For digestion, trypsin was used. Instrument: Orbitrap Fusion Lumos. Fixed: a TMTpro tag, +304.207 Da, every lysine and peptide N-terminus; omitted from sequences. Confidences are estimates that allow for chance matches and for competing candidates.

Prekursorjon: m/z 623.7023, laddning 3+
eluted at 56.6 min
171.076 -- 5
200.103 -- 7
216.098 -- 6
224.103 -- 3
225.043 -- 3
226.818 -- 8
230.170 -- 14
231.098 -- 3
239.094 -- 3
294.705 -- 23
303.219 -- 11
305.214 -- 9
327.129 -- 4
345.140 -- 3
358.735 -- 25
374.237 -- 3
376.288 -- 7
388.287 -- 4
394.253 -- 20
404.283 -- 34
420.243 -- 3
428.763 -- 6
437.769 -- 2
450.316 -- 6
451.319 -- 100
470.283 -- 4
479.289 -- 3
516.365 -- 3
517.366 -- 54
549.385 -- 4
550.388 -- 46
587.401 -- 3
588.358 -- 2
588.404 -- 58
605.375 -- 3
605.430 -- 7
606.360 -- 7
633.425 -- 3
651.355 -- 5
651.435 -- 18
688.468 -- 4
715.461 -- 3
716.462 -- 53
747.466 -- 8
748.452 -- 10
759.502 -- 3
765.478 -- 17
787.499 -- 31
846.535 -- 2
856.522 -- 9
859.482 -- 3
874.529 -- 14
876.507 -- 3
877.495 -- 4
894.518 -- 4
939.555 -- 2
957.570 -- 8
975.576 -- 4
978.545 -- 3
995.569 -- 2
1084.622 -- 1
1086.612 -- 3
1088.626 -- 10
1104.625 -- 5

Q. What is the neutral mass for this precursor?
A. First m/z − 1.00728, then × 3: 1868.085 Da.

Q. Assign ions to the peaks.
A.
451.319	y1
588.404	b3
517.366	b2
716.462	b4
550.388	y2
404.283	b1
787.499	b5
651.435	y3
765.478	y4
874.529	b6
748.452	y4-NH3
305.214	intact tag
856.522	b6-H2O
957.570	b7-H2O
747.466	y4-H2O
376.288	a1
200.103	int(AQ)
216.098	int(NT)
1104.625	b8
327.129	int(TEN-H2O)
894.518	y5
688.468	a4
877.495	y5-NH3
975.576	b7
345.140	int(TEN)
759.502	a5
876.507	y5-H2O
374.237	y4-H2O++
1086.612	b8-H2O
633.425	y3-H2O
231.098	int(TE)
978.545	y6-NH3
995.569	y6
846.535	a6

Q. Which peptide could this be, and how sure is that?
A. VLAQASTENTVK
How sure: confident, 99%

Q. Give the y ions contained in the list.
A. y1, y2, y3, y4, y5 and y6.

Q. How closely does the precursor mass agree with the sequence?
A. Error -0.7 ppm vs. calculated m/z 623.7028.

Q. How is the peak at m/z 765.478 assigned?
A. m/z 765.478 is assigned as y4, that is, the last 4 residues (NTVK), charge 1+.